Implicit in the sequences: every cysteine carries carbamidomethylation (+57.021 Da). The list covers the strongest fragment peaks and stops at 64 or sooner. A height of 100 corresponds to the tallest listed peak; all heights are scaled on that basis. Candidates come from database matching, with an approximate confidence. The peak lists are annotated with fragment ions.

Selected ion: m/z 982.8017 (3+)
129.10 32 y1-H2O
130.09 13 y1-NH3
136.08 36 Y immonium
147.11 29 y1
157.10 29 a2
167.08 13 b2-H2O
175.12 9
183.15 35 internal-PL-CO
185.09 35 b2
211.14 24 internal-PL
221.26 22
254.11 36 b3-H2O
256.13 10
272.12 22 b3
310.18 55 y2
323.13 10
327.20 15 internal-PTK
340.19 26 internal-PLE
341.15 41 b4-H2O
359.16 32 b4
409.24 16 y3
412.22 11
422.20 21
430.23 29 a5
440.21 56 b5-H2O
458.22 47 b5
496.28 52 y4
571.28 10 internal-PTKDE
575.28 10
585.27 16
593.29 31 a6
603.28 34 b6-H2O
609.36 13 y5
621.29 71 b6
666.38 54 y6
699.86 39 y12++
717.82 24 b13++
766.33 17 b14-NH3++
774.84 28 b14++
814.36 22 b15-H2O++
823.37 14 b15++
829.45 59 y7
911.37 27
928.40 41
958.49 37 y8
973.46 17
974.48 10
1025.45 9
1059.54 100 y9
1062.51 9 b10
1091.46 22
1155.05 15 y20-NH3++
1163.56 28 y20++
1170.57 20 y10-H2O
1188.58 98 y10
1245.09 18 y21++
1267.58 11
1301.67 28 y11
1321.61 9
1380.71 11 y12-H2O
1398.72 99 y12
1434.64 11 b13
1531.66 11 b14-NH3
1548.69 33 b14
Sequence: PSSSVYPTKDEENNPLETEYGLSVYK (99%)
PTMs: none | Elemental formula: C130H196N30O48 | Explained intensity: 86% | From protein: DNA replication licensing factor MCM3 (MCM3, P25205) | Taxon: Homo sapiens

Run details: The sample under study is from Homo sapiens. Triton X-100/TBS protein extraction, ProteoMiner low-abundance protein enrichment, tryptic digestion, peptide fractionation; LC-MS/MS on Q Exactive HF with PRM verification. Sample details: material: kidney tissue; method: LC-MS/MS, Q Exactive HF. For these spectra the fragmentation method was HCD.